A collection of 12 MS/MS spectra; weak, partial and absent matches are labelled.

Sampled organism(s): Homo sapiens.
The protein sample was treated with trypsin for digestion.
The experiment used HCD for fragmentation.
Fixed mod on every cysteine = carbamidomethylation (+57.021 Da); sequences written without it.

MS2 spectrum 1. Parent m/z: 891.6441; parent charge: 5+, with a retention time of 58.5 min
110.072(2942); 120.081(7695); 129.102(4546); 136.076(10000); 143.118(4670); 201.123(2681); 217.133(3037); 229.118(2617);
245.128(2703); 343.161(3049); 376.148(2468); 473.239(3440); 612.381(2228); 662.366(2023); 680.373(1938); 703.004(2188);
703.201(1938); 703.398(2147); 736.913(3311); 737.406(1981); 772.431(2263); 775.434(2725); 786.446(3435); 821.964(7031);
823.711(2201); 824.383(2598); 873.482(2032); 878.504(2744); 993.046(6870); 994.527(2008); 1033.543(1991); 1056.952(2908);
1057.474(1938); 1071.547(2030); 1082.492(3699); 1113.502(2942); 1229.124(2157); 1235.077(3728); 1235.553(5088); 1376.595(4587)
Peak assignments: y9 (1082.492); y11 (1376.595); y17^2+ (1056.952); y18^2+ (1113.502); y20^2+ (1235.553); b6 (612.381); b8 (873.482); b13^2+ (680.373); b14^2+ (736.913); b15^2+ (786.446); b16^2+ (821.964); b17^2+ (878.504); b19^2+ (993.046); b19^3+ (662.366); y1-18 (129.102); VT internal (201.123); PF-28 internal (217.133); DI internal (229.118); PF internal (245.128); IND internal (343.161); DPFI internal (473.239); imm H (110.072); imm F (120.081); imm Y (136.076)
Candidate peptides:
#1 LVTRAAFNSGKVDIVAINDPFIDLN(deam)YMVYMFQYDSTHGK, probability 80%
#2 LVTRAAFNSGKVDIVAINDPFIDLNYMVYMFQYDSTHGK with an M+1 precursor, probability 10%

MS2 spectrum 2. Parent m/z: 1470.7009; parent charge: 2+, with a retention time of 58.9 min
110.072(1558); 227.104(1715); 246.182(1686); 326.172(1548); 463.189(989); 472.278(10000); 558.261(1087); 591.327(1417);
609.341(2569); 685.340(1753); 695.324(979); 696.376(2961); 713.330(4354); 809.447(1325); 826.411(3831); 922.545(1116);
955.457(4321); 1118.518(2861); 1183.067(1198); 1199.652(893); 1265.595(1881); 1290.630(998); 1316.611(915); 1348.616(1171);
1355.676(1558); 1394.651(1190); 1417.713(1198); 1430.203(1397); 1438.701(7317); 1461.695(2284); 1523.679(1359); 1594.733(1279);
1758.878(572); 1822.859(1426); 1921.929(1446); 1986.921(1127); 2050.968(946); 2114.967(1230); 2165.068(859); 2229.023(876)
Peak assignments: y2 (246.182); y4 (472.278); y5 (609.341); y6 (696.376); y7 (809.447); y8 (922.545); y10 (1199.652); y12 (1417.713); y15 (1822.859); y17 (2114.967); y19^2+ (1183.067); b4 (463.189); b6 (713.330); b7 (826.411); b8 (955.457); b9 (1118.518); b10 (1265.595); b11 (1394.651); b12 (1523.679); b13 (1594.733); y5-18 (591.327); y15-64 (1758.878); y16-64 (1921.929); b5-18 (558.261); b6-18 (695.324); a6 (685.340); parent-64^2+ (1438.701); parent-18^2+ (1461.695); PE internal (227.104); PEV internal (326.172); imm H (110.072)
Candidate peptides:
#1 TMETLHLEYFEEAM(ox)NYLLSHPEVK, probability 99%

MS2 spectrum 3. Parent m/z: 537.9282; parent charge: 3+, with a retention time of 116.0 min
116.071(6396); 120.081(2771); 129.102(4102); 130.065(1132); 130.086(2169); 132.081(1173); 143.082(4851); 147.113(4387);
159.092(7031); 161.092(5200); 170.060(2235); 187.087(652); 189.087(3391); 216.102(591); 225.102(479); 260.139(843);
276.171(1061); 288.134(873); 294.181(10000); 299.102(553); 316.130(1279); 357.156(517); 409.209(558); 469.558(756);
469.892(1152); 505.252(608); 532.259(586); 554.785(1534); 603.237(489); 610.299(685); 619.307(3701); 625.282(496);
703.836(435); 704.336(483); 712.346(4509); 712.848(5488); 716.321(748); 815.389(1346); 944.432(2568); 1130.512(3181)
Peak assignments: y1 (147.113); y2 (294.181); y3 (409.209); y5 (625.282); y8^2+ (505.252); y9^2+ (554.785); y10^2+ (619.307); y11^2+ (712.346); b2 (189.087); y1-18 (129.102); y1-17 (130.086); y2-18 (276.171); y10-18^2+ (610.299); y11-17^2+ (703.836); b3-18 (357.156); a2 (161.092); TW-28 internal (260.139); TW internal (288.134); WE internal (316.130); imm F (120.081); imm W (159.092); y11-17^2+ isotope (704.336); y11^2+ isotope (712.848)
Candidate peptides:
#1 STWEVIRDSEDFK, probability 99%

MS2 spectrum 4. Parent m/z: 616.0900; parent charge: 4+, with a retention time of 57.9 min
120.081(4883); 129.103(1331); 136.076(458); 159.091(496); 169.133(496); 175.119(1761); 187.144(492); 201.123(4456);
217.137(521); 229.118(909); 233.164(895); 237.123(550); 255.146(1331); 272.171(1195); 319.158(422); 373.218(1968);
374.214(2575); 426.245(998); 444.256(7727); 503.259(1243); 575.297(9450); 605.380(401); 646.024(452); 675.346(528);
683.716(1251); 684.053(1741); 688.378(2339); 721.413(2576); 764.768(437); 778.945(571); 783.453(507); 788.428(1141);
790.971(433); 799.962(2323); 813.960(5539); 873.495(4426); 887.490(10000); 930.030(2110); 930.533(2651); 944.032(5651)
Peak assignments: y1 (175.119); y2 (272.171); y3 (373.218); y4 (444.256); y5 (575.297); y6 (688.378); y17^3+ (646.024); y18^3+ (683.716); y19^3+ (721.413); b16^2+ (813.960); b17^2+ (887.490); b18^2+ (944.032); y2-17 (255.146); y4-18 (426.245); imm F (120.081); imm Y (136.076); y18^3+ isotope (684.053)
Candidate peptides:
#1 GGGQIIPTARRVVYSAFLMATPR, probability 90%

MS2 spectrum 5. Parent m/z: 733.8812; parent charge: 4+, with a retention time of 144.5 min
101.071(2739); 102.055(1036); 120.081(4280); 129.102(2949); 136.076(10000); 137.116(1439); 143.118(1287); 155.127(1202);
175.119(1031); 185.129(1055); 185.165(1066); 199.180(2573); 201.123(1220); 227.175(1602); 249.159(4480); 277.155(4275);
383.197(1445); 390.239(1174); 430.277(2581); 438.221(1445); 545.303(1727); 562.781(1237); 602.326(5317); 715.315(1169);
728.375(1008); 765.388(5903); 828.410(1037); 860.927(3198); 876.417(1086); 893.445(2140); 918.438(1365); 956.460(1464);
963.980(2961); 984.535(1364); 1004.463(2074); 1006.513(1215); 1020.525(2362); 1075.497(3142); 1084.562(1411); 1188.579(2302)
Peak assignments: y1 (175.119); y4 (430.277); y5 (545.303); y6 (602.326); y7 (765.388); y7^2+ (383.197); y8 (893.445); y16^2+ (860.927); y17^2+ (918.438); b2 (227.175); b9 (984.535); b18^2+ (963.980); b19^2+ (1020.525); b20^2+ (1084.562); y8-17 (876.417); y8-18^2+ (438.221); a2 (199.180); AL internal (185.129); imm Q (101.071); imm E (102.055); imm Y (136.076)
Candidate peptides:
#1 ILNKIESGELDPERMGSGIQYGDAALR, probability 90%

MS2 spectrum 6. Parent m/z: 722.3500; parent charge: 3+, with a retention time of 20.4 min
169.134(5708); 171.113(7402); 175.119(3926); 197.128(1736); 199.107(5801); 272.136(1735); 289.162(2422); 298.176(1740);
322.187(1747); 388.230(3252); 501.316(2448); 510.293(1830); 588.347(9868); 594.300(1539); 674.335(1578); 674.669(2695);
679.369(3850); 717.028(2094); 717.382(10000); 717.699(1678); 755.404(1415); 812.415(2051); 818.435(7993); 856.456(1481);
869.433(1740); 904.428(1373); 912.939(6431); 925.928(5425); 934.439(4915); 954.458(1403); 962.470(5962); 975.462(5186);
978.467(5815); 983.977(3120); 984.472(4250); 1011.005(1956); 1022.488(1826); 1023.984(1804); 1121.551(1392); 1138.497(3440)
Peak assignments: y1 (175.119); y2 (289.162); y3 (388.230); y4 (501.316); y5 (588.347); y6 (717.382); y7 (818.435); y8 (978.467); y9 (1138.497); y15^2+ (934.439); y16^2+ (983.977); b2 (199.107); b3 (298.176); b7 (755.404); b8 (856.456); b10^2+ (594.300); y2-17 (272.136); y15-17^2+ (925.928); y16-17^2+ (975.462); y17-17^2+ (1023.984); a2 (171.113); PV-28 internal (169.134); PV internal (197.128); y16^2+ isotope (984.472)
Candidate peptides:
#1 TPVSDRVTK(carb)CCTESLVNR, probability 75%
#2 (carb)-TPVSDRVTKCCTESLVNR, probability 25%
Too few site-determining ions to place the modification firmly.

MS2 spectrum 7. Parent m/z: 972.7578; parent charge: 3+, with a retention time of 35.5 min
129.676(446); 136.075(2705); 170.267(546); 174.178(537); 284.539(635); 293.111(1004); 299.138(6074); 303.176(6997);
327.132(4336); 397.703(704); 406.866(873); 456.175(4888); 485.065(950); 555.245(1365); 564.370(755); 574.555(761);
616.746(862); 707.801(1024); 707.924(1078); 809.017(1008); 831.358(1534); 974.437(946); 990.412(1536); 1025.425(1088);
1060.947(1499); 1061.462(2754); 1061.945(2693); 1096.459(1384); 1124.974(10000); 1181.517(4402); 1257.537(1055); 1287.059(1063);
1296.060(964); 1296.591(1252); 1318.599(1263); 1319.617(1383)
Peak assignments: y2 (303.176); y13^2+ (831.358); y17^2+ (1025.425); y18^2+ (1060.947); y19^2+ (1096.459); y20^2+ (1124.974); y21^2+ (1181.517); b2 (327.132); b3 (456.175); b4 (555.245); y23-17^2+ (1287.059); a2 (299.138); YE internal (293.111); imm Y (136.075)
Candidate peptides:
#1 YYEVLGAAATTDYNN(deam)NHEGREEDQR, probability 30%
#2 YYEVLGAAATTDYNNN(deam)HEGREEDQR, probability 30%
#3 YYEVLGAAATTDYN(deam)NNHEGREEDQR, probability 25%
Too few site-determining ions to place the modification firmly.

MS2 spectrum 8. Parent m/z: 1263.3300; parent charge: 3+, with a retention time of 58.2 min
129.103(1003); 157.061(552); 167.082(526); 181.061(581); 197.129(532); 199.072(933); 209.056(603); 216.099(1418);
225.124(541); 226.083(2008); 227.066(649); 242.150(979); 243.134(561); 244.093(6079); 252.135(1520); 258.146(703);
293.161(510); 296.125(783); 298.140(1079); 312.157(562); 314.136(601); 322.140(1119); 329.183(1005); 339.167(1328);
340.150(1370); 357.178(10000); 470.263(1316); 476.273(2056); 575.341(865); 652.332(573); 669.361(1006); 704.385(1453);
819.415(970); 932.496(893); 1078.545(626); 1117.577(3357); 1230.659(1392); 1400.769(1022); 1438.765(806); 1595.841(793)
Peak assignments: y4 (476.273); y5 (575.341); y6 (704.385); y7 (819.415); y8 (932.496); y10 (1117.577); y11 (1230.659); y13 (1400.769); y26^2+ (1438.765); b2 (244.093); b3 (357.178); b4 (470.263); b6 (669.361); y1-18 (129.103); y2-18 (258.146); b2-18 (226.083); b2-17 (227.066); b3-18 (339.167); b3-17 (340.150); b6-17 (652.332); a2 (216.099); a3 (329.183); EL-18 internal (225.124); LQ internal (242.150); EL internal (243.134); PSE-18 internal (296.125); PSE internal (314.136)
Candidate peptides:
#1 NELLQAQNPSELYLSSKTELQGLIGQLDEVSLEK with an M+1 precursor, probability 90%

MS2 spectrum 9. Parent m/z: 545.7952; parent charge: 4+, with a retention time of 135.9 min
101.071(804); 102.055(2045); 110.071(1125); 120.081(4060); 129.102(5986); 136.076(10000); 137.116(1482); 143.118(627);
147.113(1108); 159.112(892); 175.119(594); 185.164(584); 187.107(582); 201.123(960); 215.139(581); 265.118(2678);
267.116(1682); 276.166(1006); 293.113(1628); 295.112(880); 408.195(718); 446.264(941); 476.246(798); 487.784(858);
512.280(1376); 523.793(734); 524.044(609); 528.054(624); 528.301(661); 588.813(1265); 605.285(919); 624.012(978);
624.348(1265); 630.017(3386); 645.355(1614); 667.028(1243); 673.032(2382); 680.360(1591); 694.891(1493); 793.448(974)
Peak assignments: y1 (175.119); y2 (276.166); y4 (476.246); y5 (605.285); y8^2+ (487.784); y10^2+ (588.813); y11^2+ (645.355); y12^2+ (694.891); y16^3+ (630.017); y17^3+ (673.032); b2 (293.113); a2 (265.118); LS internal (201.123); imm E (102.055); imm Y (136.076)
Candidate peptides:
#1 YEEEIKVLSDKLKEAETR, probability 99%

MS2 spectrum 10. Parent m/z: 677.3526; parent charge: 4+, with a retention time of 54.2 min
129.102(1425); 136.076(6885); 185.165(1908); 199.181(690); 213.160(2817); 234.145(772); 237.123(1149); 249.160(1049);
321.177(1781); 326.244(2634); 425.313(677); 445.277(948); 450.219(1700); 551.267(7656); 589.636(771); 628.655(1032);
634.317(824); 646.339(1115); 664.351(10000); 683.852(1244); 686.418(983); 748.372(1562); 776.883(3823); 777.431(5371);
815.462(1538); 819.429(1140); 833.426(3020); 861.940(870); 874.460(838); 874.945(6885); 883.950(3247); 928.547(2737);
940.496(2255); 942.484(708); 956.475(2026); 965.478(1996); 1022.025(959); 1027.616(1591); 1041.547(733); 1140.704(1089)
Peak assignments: y2 (234.145); y3 (321.177); y4 (450.219); y5 (551.267); y6 (664.351); y7 (777.431); y8 (940.496); y9 (1041.547); b12^2+ (634.317); b13^2+ (683.852); b14^2+ (748.372); b15^2+ (776.883); b16^2+ (833.426); b17^2+ (883.950); b17^3+ (589.636); b18^2+ (965.478); b19^2+ (1022.025); y1-18 (129.102); y6-18 (646.339); b17-18^2+ (874.945); b18-18^2+ (956.475); imm Y (136.076)
Candidate peptides:
#1 KLN(deam)VSSDTVQHGVEGLTYLLTESSK, probability 60%
#2 KLNVSSDTVQ(deam)HGVEGLTYLLTESSK, probability 35%
Too few site-determining ions to place the modification firmly.

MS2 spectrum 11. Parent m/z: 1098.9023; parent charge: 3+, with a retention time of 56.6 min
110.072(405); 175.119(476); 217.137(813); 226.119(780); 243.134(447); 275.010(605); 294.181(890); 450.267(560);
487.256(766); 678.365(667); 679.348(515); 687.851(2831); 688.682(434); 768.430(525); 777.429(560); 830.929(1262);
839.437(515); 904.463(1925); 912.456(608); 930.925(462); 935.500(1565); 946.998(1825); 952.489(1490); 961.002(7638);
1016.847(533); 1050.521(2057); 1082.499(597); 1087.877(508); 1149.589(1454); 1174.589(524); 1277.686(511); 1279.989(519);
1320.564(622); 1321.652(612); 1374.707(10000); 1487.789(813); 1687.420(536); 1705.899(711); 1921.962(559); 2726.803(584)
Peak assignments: y1 (175.119); y6 (678.365); y7 (777.429); y9 (935.500); y10 (1050.521); y11 (1149.589); y13 (1374.707); y13^2+ (687.851); y14 (1487.789); y16 (1705.899); b4 (487.256); b14^2+ (830.929); b15^2+ (904.463); b16^2+ (961.002); y13-17^2+ (679.348); b11-18 (1321.652); b16-17^2+ (952.489); a2 (217.137); PQ internal (226.119); LE internal (243.134); imm H (110.072)
Candidate peptides:
#1 MLLELSEEHKEHLAFLPQVDSAVVAEFGR, probability 90%

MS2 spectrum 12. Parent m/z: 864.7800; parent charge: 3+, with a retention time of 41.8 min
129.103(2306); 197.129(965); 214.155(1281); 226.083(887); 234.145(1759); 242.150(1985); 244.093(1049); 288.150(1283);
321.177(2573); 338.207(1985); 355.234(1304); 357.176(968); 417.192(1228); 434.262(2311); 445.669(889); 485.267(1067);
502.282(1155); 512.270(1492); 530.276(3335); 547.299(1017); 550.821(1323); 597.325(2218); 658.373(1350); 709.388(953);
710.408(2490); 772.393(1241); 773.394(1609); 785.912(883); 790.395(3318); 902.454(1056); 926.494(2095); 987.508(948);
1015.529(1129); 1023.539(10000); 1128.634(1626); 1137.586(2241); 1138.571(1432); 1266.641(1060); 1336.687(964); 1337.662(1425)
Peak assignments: y2 (234.145); y3 (321.177); y4 (434.262); y5 (597.325); y6 (710.408); y8 (926.494); y9 (1023.539); y9^2+ (512.270); y10 (1137.586); y12 (1336.687); b2 (288.150); b3 (417.192); b4 (530.276); b5 (658.373); b6 (773.394); b7 (902.454); b8 (1015.529); y1-18 (129.103); a4 (502.282); LQ-28 internal (214.155); LQ internal (242.150); LLQ internal (355.234)
Candidate peptides:
#1 MREIKN(deam)ELLQAQNPSELYLSSK, probability 90%